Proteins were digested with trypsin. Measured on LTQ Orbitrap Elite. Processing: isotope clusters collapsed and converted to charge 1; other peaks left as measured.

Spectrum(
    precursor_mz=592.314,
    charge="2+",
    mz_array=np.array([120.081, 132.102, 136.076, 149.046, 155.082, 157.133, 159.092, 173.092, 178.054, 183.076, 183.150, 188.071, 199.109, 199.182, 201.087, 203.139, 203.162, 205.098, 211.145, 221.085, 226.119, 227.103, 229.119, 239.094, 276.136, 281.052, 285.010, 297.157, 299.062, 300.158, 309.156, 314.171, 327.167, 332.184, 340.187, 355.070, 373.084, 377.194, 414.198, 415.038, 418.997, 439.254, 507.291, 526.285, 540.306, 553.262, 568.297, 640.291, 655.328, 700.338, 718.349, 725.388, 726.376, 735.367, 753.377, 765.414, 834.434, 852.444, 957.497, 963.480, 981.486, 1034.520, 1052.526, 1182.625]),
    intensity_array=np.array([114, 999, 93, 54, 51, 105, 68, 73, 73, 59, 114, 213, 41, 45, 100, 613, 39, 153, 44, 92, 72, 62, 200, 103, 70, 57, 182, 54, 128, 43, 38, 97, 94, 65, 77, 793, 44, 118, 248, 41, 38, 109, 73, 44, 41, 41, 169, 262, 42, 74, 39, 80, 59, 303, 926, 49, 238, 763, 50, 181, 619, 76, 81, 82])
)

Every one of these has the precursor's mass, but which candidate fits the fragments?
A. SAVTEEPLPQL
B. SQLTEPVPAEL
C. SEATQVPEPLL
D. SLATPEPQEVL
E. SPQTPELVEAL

Selected: E, SPQTPELVEAL. b and y ions matched to peaks: 2 for A, 4 for B, 2 for C, 2 for D and 9 for E.

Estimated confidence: 99%
Assigned peaks:
y1	132.102
y2	203.139
y3	332.184
b4	414.198
b6	640.291
b7	753.377
b8	852.444
b9	981.486
b10	1052.526
y3-H2O	314.171
b7-H2O	735.367
b8-H2O	834.434
b9-H2O	963.480
b10-H2O	1034.520
internal-EA-CO	173.092
internal-EA-H2O	183.076
internal-TP	199.109
internal-EA	201.087
internal-PQ	226.119
internal-PE	227.103
internal-VE	229.119
internal-PQT-H2O	309.156
internal-PQT	327.167
internal-PEL	340.187
internal-PELV	439.254
internal-PQTPE	553.262
internal-PELVE	568.297